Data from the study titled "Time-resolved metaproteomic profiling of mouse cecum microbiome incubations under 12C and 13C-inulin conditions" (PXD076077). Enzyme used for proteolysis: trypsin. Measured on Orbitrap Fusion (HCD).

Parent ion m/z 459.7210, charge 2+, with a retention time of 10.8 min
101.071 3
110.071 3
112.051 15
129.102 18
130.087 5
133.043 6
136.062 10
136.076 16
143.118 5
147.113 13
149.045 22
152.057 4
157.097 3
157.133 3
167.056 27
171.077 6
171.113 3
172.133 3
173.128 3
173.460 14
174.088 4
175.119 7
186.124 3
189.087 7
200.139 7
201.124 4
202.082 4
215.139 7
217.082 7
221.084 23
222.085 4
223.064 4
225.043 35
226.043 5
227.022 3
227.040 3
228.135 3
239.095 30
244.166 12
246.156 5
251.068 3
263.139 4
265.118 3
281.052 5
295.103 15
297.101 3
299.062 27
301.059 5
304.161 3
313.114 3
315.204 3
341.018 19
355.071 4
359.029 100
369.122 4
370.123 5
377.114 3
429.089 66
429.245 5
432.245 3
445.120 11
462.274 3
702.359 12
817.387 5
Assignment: TDC[Carbamidomethyl]LNAPK
Probability correct: 90%
Formula: C37H63N11O14S
Monoisotopic mass: 917.4277 Da
Error: -0.2 ppm
Bonds covered: 7 of 7
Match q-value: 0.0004
Precursor neutral mass: 917.427 Da
Residues the ladder does not order: none
Identified fragments:
mz,ion
129.102,y_1-H2O
147.113,y_1
702.359,y_6
244.166,y_2
217.082,b_2
189.087,a_2
133.043,imm C(cam)
130.087,y_1-NH3
429.245,y_4
817.387,y_7
377.114,b_3
315.204,y_3